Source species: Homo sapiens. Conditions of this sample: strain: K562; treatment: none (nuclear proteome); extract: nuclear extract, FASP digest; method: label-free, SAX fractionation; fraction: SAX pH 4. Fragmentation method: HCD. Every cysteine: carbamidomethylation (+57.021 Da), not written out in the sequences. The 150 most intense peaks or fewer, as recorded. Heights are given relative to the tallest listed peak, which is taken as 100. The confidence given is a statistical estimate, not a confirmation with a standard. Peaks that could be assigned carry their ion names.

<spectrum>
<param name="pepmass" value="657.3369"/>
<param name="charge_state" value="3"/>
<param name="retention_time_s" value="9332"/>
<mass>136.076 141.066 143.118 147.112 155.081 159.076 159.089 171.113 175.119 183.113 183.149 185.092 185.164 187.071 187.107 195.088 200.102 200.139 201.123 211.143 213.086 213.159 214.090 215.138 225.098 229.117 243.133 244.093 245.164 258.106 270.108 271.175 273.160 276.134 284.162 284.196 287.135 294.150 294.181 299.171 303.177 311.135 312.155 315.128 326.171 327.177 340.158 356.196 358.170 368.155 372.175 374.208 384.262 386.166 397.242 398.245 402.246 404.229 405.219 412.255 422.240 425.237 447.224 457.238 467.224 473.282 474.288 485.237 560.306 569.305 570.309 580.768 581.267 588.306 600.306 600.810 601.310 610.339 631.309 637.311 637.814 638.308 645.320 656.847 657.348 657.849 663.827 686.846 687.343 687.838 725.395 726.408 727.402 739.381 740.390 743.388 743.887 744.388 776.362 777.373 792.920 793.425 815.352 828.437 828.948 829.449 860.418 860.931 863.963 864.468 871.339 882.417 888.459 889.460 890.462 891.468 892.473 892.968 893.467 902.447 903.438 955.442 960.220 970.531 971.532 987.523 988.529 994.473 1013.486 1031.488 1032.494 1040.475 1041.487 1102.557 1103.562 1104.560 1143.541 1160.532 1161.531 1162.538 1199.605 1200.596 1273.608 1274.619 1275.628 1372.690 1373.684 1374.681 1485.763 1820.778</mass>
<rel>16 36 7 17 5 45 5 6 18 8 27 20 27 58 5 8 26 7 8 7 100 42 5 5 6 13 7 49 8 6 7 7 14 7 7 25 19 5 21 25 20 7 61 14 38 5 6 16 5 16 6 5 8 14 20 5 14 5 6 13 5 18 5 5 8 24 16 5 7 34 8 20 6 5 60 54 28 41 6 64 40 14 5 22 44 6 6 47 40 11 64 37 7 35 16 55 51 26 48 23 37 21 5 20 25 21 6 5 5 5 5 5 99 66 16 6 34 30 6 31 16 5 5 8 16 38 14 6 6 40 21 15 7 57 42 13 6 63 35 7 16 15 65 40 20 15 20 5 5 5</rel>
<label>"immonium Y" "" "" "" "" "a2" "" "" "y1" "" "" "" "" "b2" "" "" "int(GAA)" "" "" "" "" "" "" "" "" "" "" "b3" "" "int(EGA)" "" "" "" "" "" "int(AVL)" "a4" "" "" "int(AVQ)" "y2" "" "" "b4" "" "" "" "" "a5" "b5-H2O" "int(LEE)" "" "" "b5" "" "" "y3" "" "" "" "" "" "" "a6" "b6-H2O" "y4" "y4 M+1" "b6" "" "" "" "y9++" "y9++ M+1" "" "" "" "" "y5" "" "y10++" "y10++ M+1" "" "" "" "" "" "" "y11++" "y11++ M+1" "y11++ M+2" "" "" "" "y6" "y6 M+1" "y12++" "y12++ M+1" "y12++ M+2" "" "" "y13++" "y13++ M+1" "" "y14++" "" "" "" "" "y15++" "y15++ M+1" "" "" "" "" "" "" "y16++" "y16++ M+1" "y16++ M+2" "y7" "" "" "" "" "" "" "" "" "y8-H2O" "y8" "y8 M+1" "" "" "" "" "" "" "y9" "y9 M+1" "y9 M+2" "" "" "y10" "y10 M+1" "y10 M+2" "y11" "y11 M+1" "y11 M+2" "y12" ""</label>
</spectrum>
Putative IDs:
#1 GEGAAVLVLEEYEHAVQR (99%)
Modified residues: none
Formula: C86H136N24O29
Theoretical neutral mass: 1968.9905 Da
Mass error: -0.8 ppm
Source protein: 3-oxoacyl-[acyl-carrier-protein] synthase, mitochondrial (OXSM, Q9NWU1)
Taxon: Homo sapiens
Order not fixed by the main ion series: G1-E2